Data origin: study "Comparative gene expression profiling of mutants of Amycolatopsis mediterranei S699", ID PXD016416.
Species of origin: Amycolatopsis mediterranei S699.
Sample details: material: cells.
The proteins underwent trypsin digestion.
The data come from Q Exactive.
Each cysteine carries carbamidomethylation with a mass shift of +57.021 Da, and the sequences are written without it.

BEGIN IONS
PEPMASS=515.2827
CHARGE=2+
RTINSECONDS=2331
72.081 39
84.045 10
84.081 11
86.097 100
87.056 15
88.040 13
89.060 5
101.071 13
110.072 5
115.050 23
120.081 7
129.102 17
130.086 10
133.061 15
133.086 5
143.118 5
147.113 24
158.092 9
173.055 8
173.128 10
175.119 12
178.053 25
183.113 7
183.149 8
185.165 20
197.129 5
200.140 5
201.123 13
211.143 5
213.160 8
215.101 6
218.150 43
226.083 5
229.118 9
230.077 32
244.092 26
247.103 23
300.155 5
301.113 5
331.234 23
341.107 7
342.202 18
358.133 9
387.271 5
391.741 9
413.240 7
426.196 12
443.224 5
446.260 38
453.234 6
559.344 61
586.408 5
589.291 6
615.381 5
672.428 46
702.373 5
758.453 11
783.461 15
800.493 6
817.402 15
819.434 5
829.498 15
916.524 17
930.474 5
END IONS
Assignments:
L/I immonium: 86.097
y5: 559.344
y6: 672.428
y2: 218.150
y4: 446.260
b3: 230.077
int(DQ): 244.092
y1: 147.113
b2: 115.050
y3: 331.234
int(LLD): 342.202
y1-H2O: 129.102
y7-NH3: 783.461
a2: 87.056
Q immonium: 101.071
y2-NH3: 201.123
D immonium: 88.040
K-NH3 immonium: 84.081
y1-NH3: 130.086
Q-NH3 immonium: 84.045
int(LD): 229.118
b4: 358.133
y7-H2O 2+: 391.741
int(GD): 173.055
int(LDIA): 413.240
b4-NH3: 341.107
y7: 800.493
int(GDQ): 301.113
int(DIA): 300.155
y2-H2O: 200.140
Plausible peptides:
1) GGDQLLDIAK | almost certain, 99%
Chemical formula: C44H76N12O16 | Error: +0.6 ppm | Bond coverage: 8 of 9 | Taxon: Amycolatopsis mediterranei | Observed mass: 1028.551 Da